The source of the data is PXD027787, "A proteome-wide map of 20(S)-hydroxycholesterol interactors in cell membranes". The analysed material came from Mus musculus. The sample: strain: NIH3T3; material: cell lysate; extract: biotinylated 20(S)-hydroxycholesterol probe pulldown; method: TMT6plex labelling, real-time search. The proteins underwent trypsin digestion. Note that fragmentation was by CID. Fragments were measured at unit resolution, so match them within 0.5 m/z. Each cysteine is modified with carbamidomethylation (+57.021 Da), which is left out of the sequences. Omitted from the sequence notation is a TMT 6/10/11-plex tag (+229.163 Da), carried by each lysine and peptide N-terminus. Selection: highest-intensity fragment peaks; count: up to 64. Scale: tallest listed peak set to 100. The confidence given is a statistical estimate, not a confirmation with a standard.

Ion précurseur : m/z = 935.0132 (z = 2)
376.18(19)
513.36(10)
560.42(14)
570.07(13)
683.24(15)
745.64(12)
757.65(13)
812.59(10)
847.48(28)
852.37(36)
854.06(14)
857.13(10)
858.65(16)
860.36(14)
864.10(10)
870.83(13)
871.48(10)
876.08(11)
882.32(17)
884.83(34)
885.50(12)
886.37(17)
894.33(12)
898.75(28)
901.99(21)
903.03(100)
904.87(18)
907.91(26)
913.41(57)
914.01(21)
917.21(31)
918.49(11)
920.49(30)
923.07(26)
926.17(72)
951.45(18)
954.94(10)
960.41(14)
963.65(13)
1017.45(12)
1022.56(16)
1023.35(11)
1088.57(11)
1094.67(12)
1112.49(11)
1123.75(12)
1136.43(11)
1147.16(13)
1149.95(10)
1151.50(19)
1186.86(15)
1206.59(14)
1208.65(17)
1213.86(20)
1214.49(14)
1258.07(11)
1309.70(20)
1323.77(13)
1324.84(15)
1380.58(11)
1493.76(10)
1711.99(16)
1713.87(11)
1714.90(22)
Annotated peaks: 376.18 [y1], 560.42 [y3], 852.37 [y5], 951.45 [y6], 1022.56 [y7], 1151.50 [y8], 918.49 [b6], 1017.45 [b7], 1380.58 [b10], 1493.76 [b11], 926.17 [p-H2O++]
Top hit: SLQCEAVYEALK (prob. 0.99)
PTMs: only the fixed ones
Chemical formula: C77[13C]8H139N17[15N]2O25S
Calculated mass: 1868.0119 Da
Precursor error: -0.0 ppm
Source protein: Integrin alpha-5 (Itga5, P11688)
Residues: 958-969
Taxon: Mus musculus
Observed mass: 1868.012 Da
Cleavage: one end was not made by the enzyme
Order not fixed by the main ion series: S1-C4, Y8-E9